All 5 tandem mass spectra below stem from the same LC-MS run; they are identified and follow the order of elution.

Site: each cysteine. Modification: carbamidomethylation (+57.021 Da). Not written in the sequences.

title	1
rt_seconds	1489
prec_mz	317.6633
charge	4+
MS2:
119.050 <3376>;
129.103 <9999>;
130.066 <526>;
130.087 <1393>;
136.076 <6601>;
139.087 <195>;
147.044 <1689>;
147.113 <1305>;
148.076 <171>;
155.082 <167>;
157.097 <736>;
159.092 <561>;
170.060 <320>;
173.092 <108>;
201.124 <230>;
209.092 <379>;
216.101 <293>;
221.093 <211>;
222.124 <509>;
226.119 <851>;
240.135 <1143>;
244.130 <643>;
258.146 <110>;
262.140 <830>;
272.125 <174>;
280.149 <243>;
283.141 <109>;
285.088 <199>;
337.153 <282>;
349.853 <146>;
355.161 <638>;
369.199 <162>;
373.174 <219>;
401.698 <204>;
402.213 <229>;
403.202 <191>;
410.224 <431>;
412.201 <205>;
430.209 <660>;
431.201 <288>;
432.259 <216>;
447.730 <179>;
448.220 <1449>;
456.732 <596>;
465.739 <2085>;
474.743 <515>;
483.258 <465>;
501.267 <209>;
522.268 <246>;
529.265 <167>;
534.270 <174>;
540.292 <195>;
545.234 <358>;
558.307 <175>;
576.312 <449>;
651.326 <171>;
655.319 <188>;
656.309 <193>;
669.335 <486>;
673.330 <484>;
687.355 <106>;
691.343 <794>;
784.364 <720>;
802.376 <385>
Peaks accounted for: 147.113 -> y1+ +K, 262.140 -> y2+ +D, 448.220 -> y3+ +W, 576.312 -> y4+ +K, 691.343 -> y5+ +D, 410.224 -> y6++ +K, 474.743 -> y7++ +E, 349.853 -> y8+++ +V, 221.093 -> b2+ +YG, 129.103 -> y1-H2O+, 130.087 -> y1-NH3+, 244.130 -> y2-H2O+, 430.209 -> y3-H2O+, 216.101 -> y3-NH3++, 558.307 -> y4-H2O+, 673.330 -> y5-H2O+, 465.739 -> y7-H2O++, 280.149 -> b5-H2O++, 157.097 -> internal GV, 240.135 -> internal EK-H2O, 258.146 -> internal EK, 355.161 -> internal EKD-H2O, 373.174 -> internal EKD, 501.267 -> internal EKDK, 545.234 -> internal DKWD, 136.076 -> Y immonium, 159.092 -> W immonium
Putative IDs:
#1 YGVEKDKWDK [near certain]
Species: Homo sapiens
Order taken from the database: Y1-G2

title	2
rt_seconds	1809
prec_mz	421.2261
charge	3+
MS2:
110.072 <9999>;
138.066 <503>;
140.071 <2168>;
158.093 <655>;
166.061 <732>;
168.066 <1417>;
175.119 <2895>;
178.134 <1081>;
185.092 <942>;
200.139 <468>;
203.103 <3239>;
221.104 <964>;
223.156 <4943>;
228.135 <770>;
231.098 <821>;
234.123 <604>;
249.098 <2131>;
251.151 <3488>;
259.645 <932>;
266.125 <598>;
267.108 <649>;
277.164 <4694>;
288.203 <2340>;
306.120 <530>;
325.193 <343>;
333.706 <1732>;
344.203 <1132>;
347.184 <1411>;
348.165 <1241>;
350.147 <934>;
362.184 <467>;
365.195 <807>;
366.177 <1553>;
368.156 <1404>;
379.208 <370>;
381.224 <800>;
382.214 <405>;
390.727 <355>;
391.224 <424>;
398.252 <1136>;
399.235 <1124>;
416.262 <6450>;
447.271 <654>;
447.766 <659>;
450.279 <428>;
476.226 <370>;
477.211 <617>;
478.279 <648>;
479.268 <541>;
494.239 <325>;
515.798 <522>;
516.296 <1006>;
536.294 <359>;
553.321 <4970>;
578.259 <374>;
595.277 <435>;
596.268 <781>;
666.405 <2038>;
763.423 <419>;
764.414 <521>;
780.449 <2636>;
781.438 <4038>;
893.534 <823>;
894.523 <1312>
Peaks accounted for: 175.119 -> y1+ +R, 288.203 -> y2+ +L, 416.262 -> y3+ +Q, 553.321 -> y4+ +H, 277.164 -> y4++, 666.405 -> y5+ +I, 333.706 -> y5++, 781.438 -> y6+ +N[Deamidated], 391.224 -> y6++, 894.523 -> y7+ +I, 447.766 -> y7++, 516.296 -> y8++ +H, 231.098 -> b2+ +TE, 368.156 -> b3+ +H, 596.268 -> b5+ +IN[Deamidated], 158.093 -> y1-NH3+, 398.252 -> y3-H2O+, 399.235 -> y3-NH3+, 536.294 -> y4-NH3+, 325.193 -> y5-NH3++, 764.414 -> y6-NH3+, 350.147 -> b3-H2O+, 578.259 -> b5-H2O+, 203.103 -> a2+, 223.156 -> internal HI-CO, 249.098 -> internal EH-H2O, 251.151 -> internal HI, 266.125 -> internal HQ, 267.108 -> internal EH, 366.177 -> internal HIN[Deamidated], 379.208 -> internal IHQ, 494.239 -> internal N[Deamidated]IHQ, 110.072 -> H immonium
Putative IDs:
#1 TEHIN[Deamidated]IHQLR [near certain]
Species: Homo sapiens
Order taken from the database: T1-E2

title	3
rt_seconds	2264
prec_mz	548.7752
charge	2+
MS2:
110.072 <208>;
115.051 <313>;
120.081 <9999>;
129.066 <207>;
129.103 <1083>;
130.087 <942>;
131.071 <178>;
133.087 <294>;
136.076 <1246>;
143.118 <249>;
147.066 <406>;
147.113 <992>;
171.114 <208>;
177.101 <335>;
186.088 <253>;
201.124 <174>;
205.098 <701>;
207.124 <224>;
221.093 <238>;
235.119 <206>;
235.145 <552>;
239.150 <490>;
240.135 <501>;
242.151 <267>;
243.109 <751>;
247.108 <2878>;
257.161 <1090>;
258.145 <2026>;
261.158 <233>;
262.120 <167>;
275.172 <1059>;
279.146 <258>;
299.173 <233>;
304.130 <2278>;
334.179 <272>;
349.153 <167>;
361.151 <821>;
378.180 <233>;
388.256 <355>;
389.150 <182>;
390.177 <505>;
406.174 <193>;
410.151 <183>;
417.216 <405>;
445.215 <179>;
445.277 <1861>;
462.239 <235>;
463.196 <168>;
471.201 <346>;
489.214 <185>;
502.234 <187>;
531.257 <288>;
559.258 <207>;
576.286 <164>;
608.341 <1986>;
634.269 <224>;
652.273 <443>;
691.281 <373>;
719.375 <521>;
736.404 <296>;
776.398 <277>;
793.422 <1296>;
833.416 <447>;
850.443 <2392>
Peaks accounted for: 147.113 -> y1+ +K, 275.172 -> y2+ +Q, 388.256 -> y3+ +I, 445.277 -> y4+ +G, 608.341 -> y5+ +Y, 736.404 -> y6+ +Q, 793.422 -> y7+ +G, 850.443 -> y8+ +G, 247.108 -> b2+ +[Acetyl]-GF, 304.130 -> b3+ +G, 361.151 -> b4+ +G, 489.214 -> b5+ +Q, 652.273 -> b6+ +Y, 129.103 -> y1-H2O+, 130.087 -> y1-NH3+, 257.161 -> y2-H2O+, 258.145 -> y2-NH3+, 719.375 -> y6-NH3+, 776.398 -> y7-NH3+, 833.416 -> y8-NH3+, 417.216 -> y8-NH3++, 471.201 -> b5-H2O+, 634.269 -> b6-H2O+, 691.281 -> b7-H2O+, 115.051 -> internal GG, 143.118 -> internal GI-CO, 171.114 -> internal GI, 177.101 -> internal FG-CO, 186.088 -> internal GQ, 205.098 -> internal FG, 221.093 -> internal YG, 242.151 -> internal IQ, 243.109 -> internal GGQ, 262.120 -> internal FGG, 299.173 -> internal GIQ, 334.179 -> internal YGI, 349.153 -> internal GQY, 390.177 -> internal FGGQ, 406.174 -> internal GGQY, 462.239 -> internal QYGI, 120.081 -> F immonium, 136.076 -> Y immonium
Putative IDs:
#1 [Acetyl]-GFGGQYGIQK [near certain]
Species: Homo sapiens
Order taken from the database: G1-F2

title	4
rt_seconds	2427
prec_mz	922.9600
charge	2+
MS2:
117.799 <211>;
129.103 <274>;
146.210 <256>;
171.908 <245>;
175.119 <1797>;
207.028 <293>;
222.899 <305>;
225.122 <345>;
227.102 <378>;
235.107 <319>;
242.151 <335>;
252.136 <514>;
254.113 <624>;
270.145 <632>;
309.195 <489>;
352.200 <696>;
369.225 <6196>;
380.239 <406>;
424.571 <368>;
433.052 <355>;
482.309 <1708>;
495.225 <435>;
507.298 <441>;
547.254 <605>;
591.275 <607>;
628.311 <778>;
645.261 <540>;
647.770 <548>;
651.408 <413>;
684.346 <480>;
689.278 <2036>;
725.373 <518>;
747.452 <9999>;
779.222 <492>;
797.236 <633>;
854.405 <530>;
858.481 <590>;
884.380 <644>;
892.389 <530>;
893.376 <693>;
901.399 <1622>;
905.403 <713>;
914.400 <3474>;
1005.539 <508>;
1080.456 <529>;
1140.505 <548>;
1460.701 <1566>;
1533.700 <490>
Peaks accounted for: 175.119 -> y1+ +R, 369.225 -> y3+ +PP, 482.309 -> y4+ +L, 747.452 -> y7+ +PPA, 1005.539 -> y9+ +EE, 1460.701 -> y13+, 352.200 -> y3-NH3+, 858.481 -> y8-H2O+, 254.113 -> b2-H2O+, 1080.456 -> b9-H2O+, 227.102 -> internal PE
Putative IDs:
#1 [Acetyl]-QTLPEDNEEPPALPPR [very likely]
Species: Homo sapiens
Order taken from the database: Q1-L3, P4-N7, P10-A12

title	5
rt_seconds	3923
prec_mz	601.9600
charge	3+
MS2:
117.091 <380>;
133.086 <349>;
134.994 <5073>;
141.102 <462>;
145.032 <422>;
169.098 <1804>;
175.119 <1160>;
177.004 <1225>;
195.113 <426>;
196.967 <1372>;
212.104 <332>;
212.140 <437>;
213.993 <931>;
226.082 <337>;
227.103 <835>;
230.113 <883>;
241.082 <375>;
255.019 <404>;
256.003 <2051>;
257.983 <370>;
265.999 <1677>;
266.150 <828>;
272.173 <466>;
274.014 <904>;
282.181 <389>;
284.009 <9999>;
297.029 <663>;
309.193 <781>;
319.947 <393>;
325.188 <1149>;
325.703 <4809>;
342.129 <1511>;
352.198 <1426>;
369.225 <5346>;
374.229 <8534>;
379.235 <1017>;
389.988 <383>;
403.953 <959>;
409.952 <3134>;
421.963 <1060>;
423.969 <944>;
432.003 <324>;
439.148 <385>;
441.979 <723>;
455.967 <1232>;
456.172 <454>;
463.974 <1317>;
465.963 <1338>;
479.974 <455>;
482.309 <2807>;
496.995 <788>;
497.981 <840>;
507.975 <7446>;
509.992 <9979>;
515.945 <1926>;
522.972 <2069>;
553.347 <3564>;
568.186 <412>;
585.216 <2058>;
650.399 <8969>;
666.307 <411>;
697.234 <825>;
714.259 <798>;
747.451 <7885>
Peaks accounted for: 175.119 -> y1+ +R, 272.173 -> y2+ +P, 369.225 -> y3+ +P, 482.309 -> y4+ +L, 553.347 -> y5+ +A, 650.399 -> y6+ +P, 325.703 -> y6++, 747.451 -> y7+ +P, 374.229 -> y7++, 230.113 -> b2+ +QT, 352.198 -> y3-NH3+, 212.104 -> b2-H2O+, 325.188 -> b3-H2O+, 666.307 -> b6-H2O+, 266.150 -> internal PPA, 282.181 -> internal PAL, 342.129 -> internal PED, 379.235 -> internal PPAL
Putative IDs:
#1 QTLPEDN[Deamidated]EEPPALPPR [very likely]
Species: Homo sapiens
Order taken from the database: Q1-T2, L3-E9

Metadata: Taxon: Homo sapiens. The protein sample was treated with trypsin for digestion. The peptide ions were fragmented by HCD.